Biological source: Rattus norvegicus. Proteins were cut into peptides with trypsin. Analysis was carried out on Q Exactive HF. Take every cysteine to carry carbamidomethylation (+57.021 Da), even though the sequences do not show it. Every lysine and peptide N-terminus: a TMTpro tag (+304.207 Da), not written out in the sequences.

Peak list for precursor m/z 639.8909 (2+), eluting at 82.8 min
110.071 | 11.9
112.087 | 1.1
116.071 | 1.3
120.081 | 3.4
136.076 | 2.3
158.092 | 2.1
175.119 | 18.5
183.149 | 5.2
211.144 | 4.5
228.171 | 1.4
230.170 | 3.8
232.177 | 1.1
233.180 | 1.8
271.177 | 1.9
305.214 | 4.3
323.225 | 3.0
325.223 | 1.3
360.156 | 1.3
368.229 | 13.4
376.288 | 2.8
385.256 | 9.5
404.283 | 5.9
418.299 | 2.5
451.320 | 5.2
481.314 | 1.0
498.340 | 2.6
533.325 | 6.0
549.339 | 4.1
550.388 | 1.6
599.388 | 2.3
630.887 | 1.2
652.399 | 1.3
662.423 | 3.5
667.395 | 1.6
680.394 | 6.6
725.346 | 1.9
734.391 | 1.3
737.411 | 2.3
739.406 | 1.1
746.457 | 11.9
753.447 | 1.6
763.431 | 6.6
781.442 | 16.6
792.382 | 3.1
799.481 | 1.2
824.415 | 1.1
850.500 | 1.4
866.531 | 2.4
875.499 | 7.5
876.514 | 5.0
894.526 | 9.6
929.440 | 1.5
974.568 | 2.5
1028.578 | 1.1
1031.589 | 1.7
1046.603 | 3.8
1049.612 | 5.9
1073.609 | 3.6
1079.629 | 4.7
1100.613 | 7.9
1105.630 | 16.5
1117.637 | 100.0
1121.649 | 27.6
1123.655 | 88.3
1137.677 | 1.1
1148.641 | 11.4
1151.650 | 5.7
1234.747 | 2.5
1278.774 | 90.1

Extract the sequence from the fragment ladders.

The uncharged mass of the precursor at m/z 639.8909 (2+) is 1277.767 Da.

For the y series, read from the C-terminus and start from water plus a proton (19.018):
y1 175.119: +156.101 = R
y3 385.256: +210.137 = possibly L/I + P
y4 498.340: +113.084 = L/I
y5 599.388: +101.048 = T
y6 746.457: +147.069 = F
y7 875.499: +129.042 = E
Between the last y ion and the whole peptide (MH+): 403.28 = V with the terminal +304.21

b series from the N-terminal end, starting value H+ (1.007):
b1 404.283: +403.276 = V with the terminal +304.21
b2 533.325: +129.042 = E
b3 680.394: +147.069 = F
b4 781.442: +101.048 = T
b5 894.526: +113.084 = L/I
The gap from the last b ion to the whole peptide (MH+, less water) is 366.24, which corresponds to a stretch that the mass alone does not identify

The steps fix VEFTL[210.137]R, where a mass stands for residues that they leave open. Leu and Ile weigh the same, so both are written L.

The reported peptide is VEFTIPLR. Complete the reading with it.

PL weighs 210.137, for the gap of 210.137.
Its calculated mass is 1277.767 Da, and the precursor gives 1277.767.

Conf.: 0.99
Peak assignments: 112.087 [R-NH3 immonium] | 120.081 [F immonium] | 158.092 [y1-NH3] | 175.119 [y1] | 271.177 [y2-NH3] | 305.214 [tag ion] | 368.229 [y3-NH3] | 376.288 [a1] | 385.256 [y3] | 404.283 [b1] | 481.314 [y4-NH3] | 498.340 [y4] | 533.325 [b2] | 599.388 [y5] | 630.887 [parent-H2O++] | 652.399 [a3] | 680.394 [b3] | 746.457 [y6] | 753.447 [a4] | 763.431 [b4-H2O] | 781.442 [b4] | 866.531 [a5] | 875.499 [y7] | 876.514 [b5-H2O] | 894.526 [b5] | 1278.774 [parent]